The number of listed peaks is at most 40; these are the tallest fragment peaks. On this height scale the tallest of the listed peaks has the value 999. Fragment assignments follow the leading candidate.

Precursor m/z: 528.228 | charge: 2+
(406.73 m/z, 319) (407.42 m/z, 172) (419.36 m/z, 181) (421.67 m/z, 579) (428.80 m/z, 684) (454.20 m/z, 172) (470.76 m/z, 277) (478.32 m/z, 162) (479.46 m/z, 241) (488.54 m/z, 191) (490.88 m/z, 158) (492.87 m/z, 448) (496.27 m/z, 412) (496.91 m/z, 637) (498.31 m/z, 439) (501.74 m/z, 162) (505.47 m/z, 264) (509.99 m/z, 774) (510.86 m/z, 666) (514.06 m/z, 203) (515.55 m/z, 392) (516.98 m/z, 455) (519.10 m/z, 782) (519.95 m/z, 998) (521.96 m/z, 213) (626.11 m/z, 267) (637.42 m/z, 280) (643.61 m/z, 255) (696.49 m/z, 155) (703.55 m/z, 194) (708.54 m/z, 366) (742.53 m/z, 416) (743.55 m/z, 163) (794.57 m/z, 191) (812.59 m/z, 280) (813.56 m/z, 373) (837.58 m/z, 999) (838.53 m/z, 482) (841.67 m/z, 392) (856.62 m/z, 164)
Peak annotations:
y5 637.42
y6 708.54
y7 837.58
y8²⁺ 492.87
b7 794.57
b4 or y7²⁺ 419.36
prec-H2O²⁺ 519.10
y7 iso1 838.53
Peptide candidates:
* AM[+15.9949]EAM[+15.9949]EVSR (prob. 98%)
Mods: oxidation on M2 and oxidation on M5
Formula: C40H70N12O17S2
Explained intensity: 25%
Cleavages seen: 5 of 8
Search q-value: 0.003
Measured neutral mass: 1054.441 Da

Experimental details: Source organism: Selaginella moellendorffii. The enzyme used for digestion was trypsin. MS/MS acquired on Orbitrap Fusion Lumos. Fragment tolerance: 0.5 m/z.